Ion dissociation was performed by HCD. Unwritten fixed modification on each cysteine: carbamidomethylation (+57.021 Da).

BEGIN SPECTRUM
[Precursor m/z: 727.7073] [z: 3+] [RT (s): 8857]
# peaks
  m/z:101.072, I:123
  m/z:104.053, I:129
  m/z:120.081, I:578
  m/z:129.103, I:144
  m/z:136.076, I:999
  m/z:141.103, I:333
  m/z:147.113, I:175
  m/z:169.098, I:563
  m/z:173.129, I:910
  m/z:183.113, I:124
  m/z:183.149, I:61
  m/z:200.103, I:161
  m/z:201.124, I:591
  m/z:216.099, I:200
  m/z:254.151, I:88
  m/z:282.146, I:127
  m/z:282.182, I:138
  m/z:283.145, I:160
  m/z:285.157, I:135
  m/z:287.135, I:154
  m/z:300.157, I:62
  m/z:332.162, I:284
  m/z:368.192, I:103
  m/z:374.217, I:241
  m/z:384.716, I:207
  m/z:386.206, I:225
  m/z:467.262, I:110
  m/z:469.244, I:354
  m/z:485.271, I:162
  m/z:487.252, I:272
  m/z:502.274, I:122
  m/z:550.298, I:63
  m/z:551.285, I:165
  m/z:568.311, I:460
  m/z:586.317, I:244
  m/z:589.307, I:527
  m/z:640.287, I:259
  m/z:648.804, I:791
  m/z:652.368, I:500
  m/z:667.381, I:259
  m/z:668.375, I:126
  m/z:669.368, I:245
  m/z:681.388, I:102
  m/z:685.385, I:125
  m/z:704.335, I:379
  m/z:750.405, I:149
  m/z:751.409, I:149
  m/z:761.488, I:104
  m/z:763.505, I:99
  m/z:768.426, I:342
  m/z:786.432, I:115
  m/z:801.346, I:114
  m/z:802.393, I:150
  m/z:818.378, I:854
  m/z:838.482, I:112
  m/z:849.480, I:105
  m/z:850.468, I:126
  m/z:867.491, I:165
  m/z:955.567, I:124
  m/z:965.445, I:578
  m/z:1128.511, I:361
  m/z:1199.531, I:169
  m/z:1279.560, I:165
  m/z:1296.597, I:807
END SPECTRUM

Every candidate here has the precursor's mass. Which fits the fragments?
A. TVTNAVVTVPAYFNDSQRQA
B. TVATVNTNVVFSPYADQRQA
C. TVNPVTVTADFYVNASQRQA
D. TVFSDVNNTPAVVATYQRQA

A (TVTNAVVTVPAYFNDSQRQA). How many b and y ions match? 15 for A, 4 for B, 4 for C and 3 for D.

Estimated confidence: almost certain
Fragment ions: 101.07 [immonium Q]; 120.08 [immonium F]; 136.08 [immonium Y]; 141.10 [int PA-CO]; 169.10 [int PA]; 173.13 [a2+]; 183.11 [b2-H2O+]; 200.10 [y2-H2O+]; 201.12 [b2+]; 216.10 [int TN]; 285.16 [int NAV]; 287.14 [int TNA]; 332.16 [int PAY]; 374.22 [y3+]; 386.21 [int VTNA]; 469.24 [b5-H2O+]; 487.25 [b5+]; 502.27 [y4+]; 568.31 [b6-H2O+]; 586.32 [b6+]; 589.31 [y5+]; 640.29 [y11-NH3++]; 648.80 [y11++]; 667.38 [b7-H2O+]; 685.39 [b7+]; 704.34 [y6+]; 768.43 [b8-H2O+]; 786.43 [b8+]; 801.35 [y7-NH3+]; 818.38 [y7+]; 867.49 [b9-H2O+]; 965.45 [y8+]; 1128.51 [y9+]; 1199.53 [y10+]; 1279.56 [y11-NH3+]; 1296.60 [y11+]